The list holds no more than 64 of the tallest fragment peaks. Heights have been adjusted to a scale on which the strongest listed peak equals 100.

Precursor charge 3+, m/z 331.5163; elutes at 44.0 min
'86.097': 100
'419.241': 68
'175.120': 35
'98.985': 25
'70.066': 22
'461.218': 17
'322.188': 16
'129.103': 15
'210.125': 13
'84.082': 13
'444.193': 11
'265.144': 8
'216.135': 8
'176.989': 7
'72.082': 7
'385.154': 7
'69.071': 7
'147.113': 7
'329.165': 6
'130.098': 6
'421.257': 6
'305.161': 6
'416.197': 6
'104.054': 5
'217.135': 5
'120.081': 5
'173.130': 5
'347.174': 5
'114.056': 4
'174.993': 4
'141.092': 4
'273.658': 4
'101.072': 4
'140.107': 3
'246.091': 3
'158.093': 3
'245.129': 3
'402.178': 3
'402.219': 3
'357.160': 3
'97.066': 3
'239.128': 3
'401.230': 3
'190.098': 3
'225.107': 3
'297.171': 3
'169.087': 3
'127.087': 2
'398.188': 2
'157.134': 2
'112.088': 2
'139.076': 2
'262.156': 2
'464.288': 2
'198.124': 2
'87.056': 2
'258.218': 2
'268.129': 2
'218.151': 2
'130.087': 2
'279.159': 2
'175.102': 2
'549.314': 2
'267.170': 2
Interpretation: SKMNIPFR
Estimated confidence: near certain
Modified residues: none
Molecular formula: C44H73N13O11S
Error: -0.3 ppm
Intensity explained: 66%
Bond coverage: 6 of 7
From protein: Phosphoserine aminotransferase (PSAT1, Q9Y617)
Position in protein: 299-306
Taxon: Homo sapiens
Observed mass: 991.527 Da
Order taken from the database: S1-K2
Fragment annotation:
y1 175.120
y2 322.188
y3 419.241
y3^2+ 210.125
b2 216.135
b3 347.174
b4 461.218
y1-NH3 158.093
y2-NH3 305.161
y3-H2O 401.230
y3-NH3 402.219
b2-H2O 198.124
b3-H2O 329.165
b4-NH3 444.193
int(PF-CO) 217.135
int(PF) 245.129
int(MN) 246.091
imm P 70.066
imm K-NH3 84.082
imm L/I 86.097
imm N 87.056
imm M 104.054
imm R-NH3 112.088
imm F 120.081

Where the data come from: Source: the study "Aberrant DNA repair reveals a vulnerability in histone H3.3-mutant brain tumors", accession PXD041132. The sample material stems from Homo sapiens. Recorded for this sample: strain: U2OS; material: cells (histone gel bands from total extract). The proteins had been digested by trypsin. Fragmentation: HCD; instrument: Q Exactive HF.